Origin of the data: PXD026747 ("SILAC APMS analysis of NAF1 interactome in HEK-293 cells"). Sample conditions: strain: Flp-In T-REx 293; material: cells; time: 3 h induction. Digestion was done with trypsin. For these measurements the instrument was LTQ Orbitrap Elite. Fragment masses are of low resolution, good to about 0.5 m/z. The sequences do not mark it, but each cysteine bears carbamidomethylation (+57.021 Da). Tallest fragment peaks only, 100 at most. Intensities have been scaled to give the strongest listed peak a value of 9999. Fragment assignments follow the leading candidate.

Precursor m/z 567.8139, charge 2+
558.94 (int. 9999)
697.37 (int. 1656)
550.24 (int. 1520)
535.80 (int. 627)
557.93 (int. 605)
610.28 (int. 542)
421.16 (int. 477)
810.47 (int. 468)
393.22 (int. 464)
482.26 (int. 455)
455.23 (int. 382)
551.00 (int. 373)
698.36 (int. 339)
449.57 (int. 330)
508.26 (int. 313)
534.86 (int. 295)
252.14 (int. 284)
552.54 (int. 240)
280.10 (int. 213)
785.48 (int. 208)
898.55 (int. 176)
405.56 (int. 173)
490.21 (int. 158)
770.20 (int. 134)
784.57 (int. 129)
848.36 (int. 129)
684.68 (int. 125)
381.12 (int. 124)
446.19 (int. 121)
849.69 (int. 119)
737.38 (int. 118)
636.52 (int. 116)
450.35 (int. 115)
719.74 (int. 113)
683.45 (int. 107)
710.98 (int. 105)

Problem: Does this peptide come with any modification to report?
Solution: Yes. Reportable: a heavy SILAC label on R10.

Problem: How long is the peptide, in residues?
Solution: Residues: 10.

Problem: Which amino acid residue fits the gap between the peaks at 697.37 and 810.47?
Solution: Observed difference: 113.10. Matching residue: leucine or isoleucine (L/I). Residue mass: 113.08.

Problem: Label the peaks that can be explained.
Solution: 252.14 y2, 482.26 y4, 610.28 y5, 697.37 y6, 810.47 y7, 455.23 y8 2+, 421.16 b4-NH3, 508.26 b5-NH3, 558.94 precursor-H2O 2+, 698.36 y6 13C

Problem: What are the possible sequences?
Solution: QPVLSQTEAR[+6.0201]
Probability: 99%
Competing matches: none

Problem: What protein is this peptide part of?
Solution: Proteasome subunit beta type-4 (PSMB4, P28070), residues 202 to 211.

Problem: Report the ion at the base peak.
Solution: At m/z 558.94: precursor-H2O 2+, corresponding to the whole peptide after loss of water.

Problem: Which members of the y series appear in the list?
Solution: y2, y4, y5, y6, y7 and y8.